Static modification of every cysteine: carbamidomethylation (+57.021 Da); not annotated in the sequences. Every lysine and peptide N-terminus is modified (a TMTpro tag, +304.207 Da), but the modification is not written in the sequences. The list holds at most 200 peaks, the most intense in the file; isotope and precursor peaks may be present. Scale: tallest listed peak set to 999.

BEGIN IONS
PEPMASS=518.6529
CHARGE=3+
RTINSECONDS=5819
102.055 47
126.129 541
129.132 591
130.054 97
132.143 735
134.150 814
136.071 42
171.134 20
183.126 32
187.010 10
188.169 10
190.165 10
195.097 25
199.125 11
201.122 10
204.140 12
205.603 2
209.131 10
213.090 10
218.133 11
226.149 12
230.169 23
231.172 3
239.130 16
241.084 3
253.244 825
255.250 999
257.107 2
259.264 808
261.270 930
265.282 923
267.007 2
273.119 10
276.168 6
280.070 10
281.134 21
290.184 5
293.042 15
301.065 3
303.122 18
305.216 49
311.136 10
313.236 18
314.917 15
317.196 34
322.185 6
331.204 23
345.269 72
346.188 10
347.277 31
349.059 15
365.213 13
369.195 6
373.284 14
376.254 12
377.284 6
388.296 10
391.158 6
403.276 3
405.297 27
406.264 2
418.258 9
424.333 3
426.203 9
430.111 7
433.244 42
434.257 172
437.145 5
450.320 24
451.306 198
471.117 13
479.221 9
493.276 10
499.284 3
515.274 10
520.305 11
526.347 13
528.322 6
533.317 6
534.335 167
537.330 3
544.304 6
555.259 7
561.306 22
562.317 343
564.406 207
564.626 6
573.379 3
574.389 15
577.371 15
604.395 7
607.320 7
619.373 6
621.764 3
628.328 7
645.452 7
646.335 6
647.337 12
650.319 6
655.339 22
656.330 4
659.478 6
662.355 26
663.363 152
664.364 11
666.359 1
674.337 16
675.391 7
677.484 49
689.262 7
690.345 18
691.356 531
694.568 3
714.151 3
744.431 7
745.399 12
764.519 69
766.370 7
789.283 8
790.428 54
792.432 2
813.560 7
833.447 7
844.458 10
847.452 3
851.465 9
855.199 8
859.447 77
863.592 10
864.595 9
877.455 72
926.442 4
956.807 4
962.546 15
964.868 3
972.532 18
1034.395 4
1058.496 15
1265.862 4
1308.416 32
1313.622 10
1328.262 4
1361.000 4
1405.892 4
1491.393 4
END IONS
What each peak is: y2 +LK 564.41, y3 +I 677.48, y4 +S 764.52, y5 +V 863.59, b1 +E 434.26, b2 +Q 562.32, b3 +E 691.36, b4 +V 790.43, b5 +S 877.46, y3-H2O 659.48, b2-H2O 544.30, b3-NH3 674.34, b5-H2O 859.45, b6-H2O 972.53, a1 406.26, a3 663.36, imm. E 102.06, intact tag 305.22, tag reporter 126.13, tag reporter 129.13, tag reporter 132.14, tag reporter 134.15, a3+i 664.36, y5+i 864.60
ID: EQEVSILK
Match probability: 0.99
Modifications: only the fixed ones | Calculated monoisotopic mass: 1552.9322 Da | Mass error: +3.0 ppm | Explained intensity: 42% | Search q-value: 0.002 | Stretches of unproven order: L7-K8

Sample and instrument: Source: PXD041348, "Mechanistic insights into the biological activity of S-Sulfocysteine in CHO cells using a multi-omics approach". Biological source: Cricetulus griseus. Sample conditions: run type: fraction series; strain: CHO-K1 GS; material: cells; extract: tryptic peptides, high pH reversed-phase fraction; fraction: fraction 2. Digestion enzyme: trypsin. The data come from timsTOF Pro.